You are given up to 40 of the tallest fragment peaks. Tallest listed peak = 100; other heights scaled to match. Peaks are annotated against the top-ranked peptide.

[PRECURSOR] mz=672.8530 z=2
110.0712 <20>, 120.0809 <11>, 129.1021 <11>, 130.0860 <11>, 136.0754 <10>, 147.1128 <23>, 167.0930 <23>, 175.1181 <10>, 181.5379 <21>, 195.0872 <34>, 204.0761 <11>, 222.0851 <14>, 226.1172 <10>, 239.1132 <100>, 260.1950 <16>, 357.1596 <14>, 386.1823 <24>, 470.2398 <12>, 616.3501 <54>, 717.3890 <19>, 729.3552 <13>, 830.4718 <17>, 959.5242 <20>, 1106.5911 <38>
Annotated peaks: 110.07 -> immonium H; 120.08 -> immonium F; 129.10 -> y1-H2O; 130.09 -> y1-NH3; 147.11 -> y1; 226.12 -> PAG internal; 239.11 -> b2; 260.20 -> y2; 357.16 -> PAGM internal; 386.18 -> b3; 470.24 -> PAGMI internal; 616.35 -> y6; 717.39 -> y7; 729.36 -> b6; 830.47 -> y8; 959.52 -> y9; 1106.59 -> y10
Call: THFELTPAGMIK
Match probability: 99%
Other candidates: none
Mods: none | Elemental formula: C61H97N15O17S | Calculated mass: 1343.6908 Da | Bonds covered: 7 of 11 | Termini: one end was not made by the enzyme

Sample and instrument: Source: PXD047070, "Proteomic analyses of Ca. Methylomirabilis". Source species: Methylomirabilis (SeqCode). Proteomic profiling of a bioreactor enrichment culture of Candidatus Methylomirabilis performing methane-dependent complete denitrification. Per the protocol, three biological replicates were sampled at the enrichment stage (day 380) and at the purification stage (day 1330); only one run is deposited. Conditions of this sample: treatment: methane-dependent complete denitrification; method: LC-MS/MS data-dependent acquisition. Digest: trypsin. Dissociation method: HCD.